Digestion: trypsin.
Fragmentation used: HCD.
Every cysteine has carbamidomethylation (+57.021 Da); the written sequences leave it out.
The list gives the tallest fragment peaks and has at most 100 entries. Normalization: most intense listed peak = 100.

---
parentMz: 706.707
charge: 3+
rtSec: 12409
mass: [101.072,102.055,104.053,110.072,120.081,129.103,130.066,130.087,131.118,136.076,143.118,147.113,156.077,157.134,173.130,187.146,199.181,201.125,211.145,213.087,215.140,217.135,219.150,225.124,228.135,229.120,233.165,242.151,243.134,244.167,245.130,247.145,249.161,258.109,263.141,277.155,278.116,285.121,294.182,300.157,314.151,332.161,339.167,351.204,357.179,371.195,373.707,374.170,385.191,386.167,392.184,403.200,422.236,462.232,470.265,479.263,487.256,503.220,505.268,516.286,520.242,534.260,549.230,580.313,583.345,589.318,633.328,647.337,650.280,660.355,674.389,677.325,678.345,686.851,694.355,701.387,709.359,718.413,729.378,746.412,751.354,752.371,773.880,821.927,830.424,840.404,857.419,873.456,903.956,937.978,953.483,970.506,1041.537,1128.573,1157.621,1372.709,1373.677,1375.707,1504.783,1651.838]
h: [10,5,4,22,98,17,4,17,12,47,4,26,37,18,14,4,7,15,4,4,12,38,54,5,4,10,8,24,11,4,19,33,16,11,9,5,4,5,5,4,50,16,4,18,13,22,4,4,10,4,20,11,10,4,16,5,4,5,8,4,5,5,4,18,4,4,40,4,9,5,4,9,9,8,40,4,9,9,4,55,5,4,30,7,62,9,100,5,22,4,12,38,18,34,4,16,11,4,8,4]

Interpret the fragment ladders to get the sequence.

Precursor m/z = 706.707, charge = 3+, neutral mass = 2117.099 Da.

y series | from C-terminus | start H2O + H+ (19.018):
y1 147.113: +128.095 = K
y2 294.182: +147.069 = F
y3 351.204: +57.022 = G
y4 479.263: +128.059 = Q
y5 580.313: +101.050 = T
y6 694.355: +114.042 = N
y7 857.419: +163.064 = Y
y8 970.506: +113.087 = L/I
y9 1041.537: +71.031 = A
y10 1128.573: +87.036 = S
From the final y ion to the whole peptide (MH+): 989.53 = an unread stretch

We read the b series from the N-terminus, starting from a proton (1.007):
b2 242.151: +241.144 = perhaps L/I + Q (order unknown)
b3 371.195: +129.044 = E
b4 470.265: +99.070 = V
b5 633.328: +163.063 = Y
b6 746.412: +113.084 = L/I

The complement of y 1128.573 lies 244.13 from b 746.412: perhaps F + P, or L/I + M (order unknown)

From these steps alone: <gap 241.144>EVYL<gap 244.13>SALYNTQGFK. Mass does not tell L from I, so L stands for either.

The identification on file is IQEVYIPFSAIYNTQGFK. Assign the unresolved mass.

- IQ: calculated 241.143, observed 241.144
- PF: calculated 244.121, observed 244.13
The peptide's calculated mass is 2117.083 Da.

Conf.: confident
Peak identities: imm(Q) 101.07, imm(E) 102.06, imm(F) 120.08, y1-H2O 129.10, y1-NH3 130.09, imm(Y) 136.08, y1 147.11, internal-EV-CO 201.13, internal-IP 211.15, internal-PF-CO 217.14, b2-NH3 225.12, internal-EV 229.12, b2 242.15, internal-PF 245.13, internal-QE 258.11, internal-VY 263.14, y2-NH3 277.16, internal-YN 278.12, y2 294.18, internal-PFS-H2O 314.15, internal-PFS 332.16, y6-NH3(2+) 339.17, y3 351.20, internal-QEV 357.18, b3 371.20, internal-EVY-H2O 374.17, internal-EVY 392.18, internal-PFSA 403.20, y4-NH3 462.23, b4 470.27, y4 479.26, internal-EVYI 505.27, internal-PFSAI 516.29, internal-QEVY 520.24, y5 580.31, b5 633.33, y6-NH3 677.33, y12-NH3(2+) 678.35, y12(2+) 686.85, y6 694.36, a6 718.41, b6 746.41, y7 857.42, y8-NH3 953.48, y8 970.51, y9 1041.54, y10 1128.57